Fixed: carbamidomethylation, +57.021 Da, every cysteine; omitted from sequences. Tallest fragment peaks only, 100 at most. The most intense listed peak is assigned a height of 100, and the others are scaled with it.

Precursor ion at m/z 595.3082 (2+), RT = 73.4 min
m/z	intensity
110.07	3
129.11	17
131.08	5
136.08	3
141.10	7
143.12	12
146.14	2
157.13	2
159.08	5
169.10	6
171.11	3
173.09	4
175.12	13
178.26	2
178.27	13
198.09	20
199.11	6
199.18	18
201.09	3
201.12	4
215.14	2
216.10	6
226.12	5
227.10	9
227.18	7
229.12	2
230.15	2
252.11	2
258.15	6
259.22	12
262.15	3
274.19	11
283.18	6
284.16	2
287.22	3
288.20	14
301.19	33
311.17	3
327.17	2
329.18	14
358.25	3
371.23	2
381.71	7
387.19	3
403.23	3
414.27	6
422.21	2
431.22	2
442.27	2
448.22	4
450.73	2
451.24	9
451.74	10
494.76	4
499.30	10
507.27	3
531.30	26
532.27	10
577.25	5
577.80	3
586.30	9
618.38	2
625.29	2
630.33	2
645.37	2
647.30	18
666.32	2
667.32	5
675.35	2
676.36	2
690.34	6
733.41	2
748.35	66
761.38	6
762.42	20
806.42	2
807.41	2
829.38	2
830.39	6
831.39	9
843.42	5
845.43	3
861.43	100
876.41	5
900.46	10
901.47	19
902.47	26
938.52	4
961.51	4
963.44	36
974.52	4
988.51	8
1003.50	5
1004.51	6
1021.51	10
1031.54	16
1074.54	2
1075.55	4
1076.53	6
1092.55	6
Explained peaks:
  175.12 y1 +R
  274.19 y2 +V
  403.23 y3 +E
  532.27 y4 +E
  647.30 y5 +D
  748.35 y6 +T
  861.43 y7 +L
  431.22 y7 2+
  974.52 y8 +I
  1031.54 y9 +G
  159.08 b2 +AS
  216.10 b3 +G
  329.18 b4 +I
  442.27 b5 +L
  843.42 y7-H2O
  422.21 y7-H2O 2+
  507.27 y9-H2O 2+
  198.09 b3-H2O
  311.17 b4-H2O
  131.08 a2
  301.19 a4
  414.27 a5
  586.30 precursor-H2O 2+
  258.15 int SGI
  371.23 int SGIL
Candidate sequences:
#1 ASGILTDEEVR: almost certain, 99%
Modified residues: none
Precursor error: +2.7 ppm
Backbone bonds with an ion: 9 of 10
Protein match: Beta-(1-->2)glucan export ATP-binding/permease protein NdvA (ndvA, Q2K342)
Location: 569-579
Organism: Rhizobium etli
Precursor neutral mass: 1188.602 Da
Residues whose order the peaks leave open: A1-S2

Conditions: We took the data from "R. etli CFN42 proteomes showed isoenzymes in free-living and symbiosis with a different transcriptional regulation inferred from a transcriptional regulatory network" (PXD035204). In terms of species, the sample is from Rhizobium etli CFN 42. Experimental condition: strain: CFN42; material: free-living cells; setting: free-living culture; time: 6 h growth; medium: minimal medium with ammonium chloride and succinate. The proteins had been digested by trypsin. How were the spectra acquired? On LTQ, using HCD.